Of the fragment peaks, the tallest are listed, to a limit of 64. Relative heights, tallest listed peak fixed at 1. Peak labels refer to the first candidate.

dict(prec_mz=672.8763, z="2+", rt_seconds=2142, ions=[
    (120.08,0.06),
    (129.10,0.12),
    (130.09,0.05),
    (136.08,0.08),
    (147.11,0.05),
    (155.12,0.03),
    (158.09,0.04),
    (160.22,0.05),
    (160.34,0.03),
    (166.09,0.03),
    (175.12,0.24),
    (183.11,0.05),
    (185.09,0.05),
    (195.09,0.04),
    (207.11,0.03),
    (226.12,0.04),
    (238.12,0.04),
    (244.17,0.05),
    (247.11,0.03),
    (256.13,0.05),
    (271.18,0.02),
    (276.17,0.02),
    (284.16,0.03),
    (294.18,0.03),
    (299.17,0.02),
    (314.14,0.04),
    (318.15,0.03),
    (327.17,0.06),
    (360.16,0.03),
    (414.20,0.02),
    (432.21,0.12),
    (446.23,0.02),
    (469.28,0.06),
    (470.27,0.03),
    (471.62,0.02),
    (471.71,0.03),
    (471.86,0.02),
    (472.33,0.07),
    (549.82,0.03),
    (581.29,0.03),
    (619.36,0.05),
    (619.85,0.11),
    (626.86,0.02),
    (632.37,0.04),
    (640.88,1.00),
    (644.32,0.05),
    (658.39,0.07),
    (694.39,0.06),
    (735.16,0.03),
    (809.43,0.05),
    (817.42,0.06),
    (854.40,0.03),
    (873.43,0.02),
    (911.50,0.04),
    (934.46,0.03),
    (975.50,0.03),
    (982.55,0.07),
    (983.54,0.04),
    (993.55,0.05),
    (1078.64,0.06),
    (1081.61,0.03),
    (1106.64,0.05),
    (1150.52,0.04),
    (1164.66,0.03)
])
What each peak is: [(175.12, "y1 +R"), (472.33, "y4 +IAI"), (658.39, "y6 +GE"), (549.82, "y10++"), (247.11, "b2 +VM[+15.9949]"), (873.43, "b8"), (158.09, "y1-NH3"), (271.18, "y2-NH3"), (982.55, "y9-NH3"), (1081.61, "y10-NH3"), (183.11, "b2-CH4SO"), (809.43, "b8-CH4SO"), (993.55, "b10-CH4SO"), (1106.64, "b11-CH4SO"), (640.88, "precursor-CH4SO++")]
Possible sequences: {"VM[+15.9949]VANRGEIAIR": "90%"}
Calculated mass: 1343.7344 Da; Precursor error: +2.7 ppm; Intensity explained: 46%; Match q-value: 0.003; Protein: Pyruvate carboxylase, mitochondrial (PC, P11498); Taxon: Homo sapiens

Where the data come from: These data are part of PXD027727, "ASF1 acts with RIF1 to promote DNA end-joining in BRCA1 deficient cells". Source organism: Homo sapiens. The sample: strain: HEK293T; material: cells; genotype: SFB tag knock-in at endogenous RIF1 N-terminus; treatment: bait: SFB-RIF1; extract: soluble fraction, tandem affinity purification. The proteins underwent trypsin digestion. Spectra from Q Exactive HF, fragmentation method HCD.